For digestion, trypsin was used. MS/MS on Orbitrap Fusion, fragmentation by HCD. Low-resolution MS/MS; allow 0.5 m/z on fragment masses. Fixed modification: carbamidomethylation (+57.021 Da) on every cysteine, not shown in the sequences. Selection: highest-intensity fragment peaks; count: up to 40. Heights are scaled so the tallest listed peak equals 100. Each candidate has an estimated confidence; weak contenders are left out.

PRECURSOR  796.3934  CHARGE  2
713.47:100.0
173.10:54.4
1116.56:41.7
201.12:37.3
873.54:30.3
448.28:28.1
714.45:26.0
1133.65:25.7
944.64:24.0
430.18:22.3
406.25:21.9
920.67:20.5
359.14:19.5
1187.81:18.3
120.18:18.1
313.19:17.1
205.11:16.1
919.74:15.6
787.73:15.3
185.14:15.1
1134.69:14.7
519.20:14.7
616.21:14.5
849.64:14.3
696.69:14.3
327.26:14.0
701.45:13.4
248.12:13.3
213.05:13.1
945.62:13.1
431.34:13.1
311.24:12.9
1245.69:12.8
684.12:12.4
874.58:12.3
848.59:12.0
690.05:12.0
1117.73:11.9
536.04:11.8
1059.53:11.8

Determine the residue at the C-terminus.
Residue: lysine (K).

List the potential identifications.
1. TVFGAGDACPPISATK | 99%

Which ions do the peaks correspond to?
immonium F at 120.18, a(2) at 173.10, b(2) at 201.12, y(2) at 248.12, y(4) at 406.25, a(5) at 448.28, y(5) at 519.20, y(6) at 616.21, y(14)^2 at 696.69, b(8)-H2O at 701.45, y(7) at 713.47, y(7) iso1 at 714.45, precursor-H2O^2 at 787.73, y(8) at 873.54, y(8) iso1 at 874.58, y(9) at 944.64, y(9) iso1 at 945.62, y(10) at 1059.53, y(11) at 1116.56, y(11) iso1 at 1117.73, y(12) at 1187.81